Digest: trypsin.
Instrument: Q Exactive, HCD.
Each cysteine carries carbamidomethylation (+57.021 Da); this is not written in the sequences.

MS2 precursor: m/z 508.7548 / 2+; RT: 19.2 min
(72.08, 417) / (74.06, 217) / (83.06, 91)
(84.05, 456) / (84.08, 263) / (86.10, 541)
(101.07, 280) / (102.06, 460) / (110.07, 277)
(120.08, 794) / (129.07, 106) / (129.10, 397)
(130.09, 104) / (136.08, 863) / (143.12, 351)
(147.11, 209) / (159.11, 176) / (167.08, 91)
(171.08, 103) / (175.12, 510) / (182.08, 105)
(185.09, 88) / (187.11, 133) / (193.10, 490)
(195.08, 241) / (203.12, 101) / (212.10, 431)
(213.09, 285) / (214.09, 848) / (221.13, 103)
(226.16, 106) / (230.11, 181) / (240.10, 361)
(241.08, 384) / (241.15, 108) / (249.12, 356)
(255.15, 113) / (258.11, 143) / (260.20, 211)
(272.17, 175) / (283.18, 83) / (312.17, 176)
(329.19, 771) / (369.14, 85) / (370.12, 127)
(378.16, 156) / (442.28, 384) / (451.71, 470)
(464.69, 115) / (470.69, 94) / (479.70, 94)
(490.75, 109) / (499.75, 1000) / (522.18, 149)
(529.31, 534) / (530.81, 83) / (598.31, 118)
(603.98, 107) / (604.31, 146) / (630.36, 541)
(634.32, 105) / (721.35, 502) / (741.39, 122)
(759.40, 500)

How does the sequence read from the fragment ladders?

The neutral mass is 1015.495 Da for the 2+ precursor at m/z 508.7548.

The y series is read from the C-terminus and starts from water plus a proton (19.018):
y1 175.12: +156.10 = R
y2 272.17: +97.05 = P
y3 329.19: +57.02 = G
y4 442.28: +113.09 = L/I
y5 529.31: +87.03 = S
y6 630.36: +101.05 = T
y7 759.40: +129.04 = E
Going from the last y ion to the whole peptide (MH+): 257.10 = a gap consistent with A + W, or C(+57.02) + P, or E + Q

Combined: (257.10 Da)ETSLGPR. These steps give only the mass of each gap. L stands for leucine or isoleucine, which have the same mass.

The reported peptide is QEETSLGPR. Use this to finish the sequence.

The gap of 257.10 is QE, calculated 257.101.
Whole peptide: calculated 1015.493 Da, measured 1015.495.

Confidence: almost certain
Matched peaks: 175.12 y1, 272.17 y2, 329.19 y3, 442.28 y4, 529.31 y5, 630.36 y6, 759.40 y7, 258.11 b2, 255.15 y2-NH3, 312.17 y3-NH3, 741.39 y7-H2O, 240.10 b2-H2O, 241.08 b2-NH3, 369.14 b3-H2O, 370.12 b3-NH3, 101.07 a1, 230.11 a2, 499.75 p-H2O 2+, 74.06 imm T, 84.05 imm E-H2O, 86.10 imm L/I, 102.06 imm E